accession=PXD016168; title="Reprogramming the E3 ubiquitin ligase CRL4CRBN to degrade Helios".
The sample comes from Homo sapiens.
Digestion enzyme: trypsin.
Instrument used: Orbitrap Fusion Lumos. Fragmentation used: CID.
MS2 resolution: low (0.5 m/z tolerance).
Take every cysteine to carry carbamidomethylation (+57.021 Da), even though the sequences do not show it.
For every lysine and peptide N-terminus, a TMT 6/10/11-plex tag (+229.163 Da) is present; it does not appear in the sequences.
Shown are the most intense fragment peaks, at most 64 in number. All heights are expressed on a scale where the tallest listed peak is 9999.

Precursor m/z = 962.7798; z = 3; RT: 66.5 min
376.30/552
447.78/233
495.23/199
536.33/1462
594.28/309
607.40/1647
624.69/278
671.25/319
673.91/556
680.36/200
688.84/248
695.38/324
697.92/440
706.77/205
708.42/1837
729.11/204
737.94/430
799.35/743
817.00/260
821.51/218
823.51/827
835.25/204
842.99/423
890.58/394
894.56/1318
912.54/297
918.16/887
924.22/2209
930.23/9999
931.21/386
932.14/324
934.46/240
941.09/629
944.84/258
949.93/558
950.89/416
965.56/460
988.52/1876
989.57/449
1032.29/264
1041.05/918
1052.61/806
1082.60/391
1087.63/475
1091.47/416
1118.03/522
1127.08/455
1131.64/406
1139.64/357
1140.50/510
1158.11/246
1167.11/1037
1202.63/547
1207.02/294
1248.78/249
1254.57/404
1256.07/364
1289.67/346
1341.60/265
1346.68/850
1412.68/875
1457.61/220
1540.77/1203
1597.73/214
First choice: GGSYTQAASSDSAQGSDVS(ph)LTACK
Match confidence: 98%
Close rivals: none
Modifications: phosphorylation on S19
Theoretical neutral mass: 2885.3156 Da
Mass error: +0.7 ppm
Matched intensity: 83%
Bonds covered: 20 of 23
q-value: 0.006
Protein: HLA class I histocompatibility antigen, A alpha chain (HLA-A, P04439)
Protein positions: 341-364
Organism: Homo sapiens
Neutral mass: 2885.318 Da
Order taken from the database: G1-Y4
Ion assignments: 376.30 y1, 536.33 y2, 594.28 b4, 607.40 y3, 673.91 y10^2, 688.84 y11-98^2, 695.38 b5, 697.92 b13-18^2, 708.42 y4, 737.94 y11^2, 799.35 b15^2, 817.00 y13^2, 821.51 y5, 823.51 b6, 842.99 b16^2, 890.58 y6-98, 894.56 b7, 912.54 y16-98^2, 918.16 y15^2, 930.23 parent-98^3, 941.09 b18-18^2, 949.93 b18^2, 965.56 b8, 988.52 y6, 1041.05 b20-98^2, 1052.61 b9, 1087.63 y7, 1091.47 b21-98^2, 1127.08 b22-98^2, 1131.64 b21-18^2, 1139.64 b10, 1140.50 b21^2, 1167.11 b22-18^2, 1202.63 y8, 1207.02 b23-98^2, 1248.78 y10-98, 1254.57 b11, 1256.07 b23^2, 1289.67 y9, 1341.60 b12, 1346.68 y10, 1412.68 b13, 1540.77 b14, 1597.73 b15